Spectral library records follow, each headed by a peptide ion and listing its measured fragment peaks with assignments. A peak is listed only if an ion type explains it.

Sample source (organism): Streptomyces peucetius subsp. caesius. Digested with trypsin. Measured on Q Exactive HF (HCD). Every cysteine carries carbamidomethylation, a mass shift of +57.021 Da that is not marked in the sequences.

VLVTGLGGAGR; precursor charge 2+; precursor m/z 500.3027
> mz:72.082 int:48 [imm. V]
> mz:74.061 int:4 [imm. T]
> mz:86.097 int:100 [imm. L/I]
> mz:158.092 int:4 [y1-17]
> mz:175.119 int:18 [y1]
> mz:185.165 int:97 [a2]
> mz:213.160 int:49 [b2]
> mz:228.135 int:3 [internal-GLG]
> mz:240.135 int:3 [internal-VTG-18]
> mz:258.145 int:4 [internal-VTG]
> mz:385.224 int:11 [y9-18^2]
> mz:417.220 int:14 [y5]
> mz:530.301 int:6 [y6]
> mz:587.328 int:19 [y7]
> mz:688.376 int:29 [y8]
> mz:768.467 int:3 [b9]
> mz:787.452 int:23 [y9]
Conf.: high